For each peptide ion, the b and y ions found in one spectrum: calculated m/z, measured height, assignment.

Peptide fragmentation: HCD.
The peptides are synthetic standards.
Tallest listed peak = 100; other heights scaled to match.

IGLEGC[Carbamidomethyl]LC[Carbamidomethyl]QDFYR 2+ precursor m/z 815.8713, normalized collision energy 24
> 1517.651 [8] y12
> 1460.630 [2] y11
> 1456.624 [3] b12
> 1347.546 [31] y10
> 1293.560 [3] b11
> 1218.503 [100] y9
> 1161.482 [26] y8
> 1146.492 [8] b10
> 1031.465 [4] b9
> 1001.451 [43] y7
> 903.406 [5] b8
> 888.367 [73] y6
> 759.329 [35] y12^2
> 743.376 [12] b7
> 730.818 [41] y11^2
> 728.336 [30] y5
> 674.276 [29] y10^2
> 630.292 [14] b6
> 609.755 [8] y9^2
> 600.278 [25] y4
> 581.244 [4] y8^2
> 485.251 [26] y3
> 470.261 [6] b5
> 413.239 [41] b4
> 338.182 [23] y2
> 284.197 [31] b3
> 175.119 [21] y1
> 171.113 [21] b2

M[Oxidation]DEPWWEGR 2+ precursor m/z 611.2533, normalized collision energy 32
> 1074.464 [6] y8
> 959.437 [10] y7
> 830.394 [100] y6
> 733.342 [14] y5
> 547.262 [25] y4
> 489.165 [1] b4
> 415.701 [13] y6^2
> 392.112 [32] b3
> 361.183 [18] y3
> 263.070 [41] b2
> 232.140 [20] y2
> 175.119 [4] y1

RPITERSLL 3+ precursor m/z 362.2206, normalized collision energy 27
> 718.409 [40] y6
> 617.362 [47] y5
> 597.336 [4] b5
> 488.319 [18] y4
> 477.280 [53] b8^2
> 420.738 [100] b7^2
> 377.222 [54] b6^2
> 367.245 [48] b3
> 254.161 [63] b2
> 245.186 [4] y2
> 132.102 [58] y1

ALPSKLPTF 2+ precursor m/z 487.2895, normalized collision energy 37
> 789.451 [15] y7
> 692.398 [37] y6
> 605.366 [10] y5
> 477.271 [19] y4
> 395.229 [59] y7^2
> 364.187 [100] y3
> 267.134 [24] y2
> 185.128 [23] b2
> 166.086 [40] y1

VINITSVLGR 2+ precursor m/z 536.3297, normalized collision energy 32
> 972.584 [4] y9
> 859.500 [100] y8
> 745.457 [24] y7
> 632.373 [80] y6
> 531.325 [23] y5
> 444.293 [5] y4
> 440.287 [2] b4
> 345.224 [5] y3
> 327.203 [36] b3
> 232.140 [4] y2
> 213.160 [27] b2
> 175.119 [2] y1

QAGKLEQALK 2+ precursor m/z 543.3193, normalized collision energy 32
> 957.573 [18] y9
> 939.526 [10] b9
> 886.536 [82] y8
> 829.514 [13] y7
> 826.442 [9] b8
> 755.405 [3] b7
> 701.419 [76] y6
> 627.346 [16] b6
> 588.335 [49] y5
> 479.290 [29] y9^2
> 459.293 [22] y4
> 443.771 [22] y8^2
> 415.261 [9] y7^2
> 413.725 [4] b8^2
> 331.234 [23] y3
> 260.197 [37] y2
> 257.124 [7] b3
> 200.103 [23] b2
> 147.113 [100] y1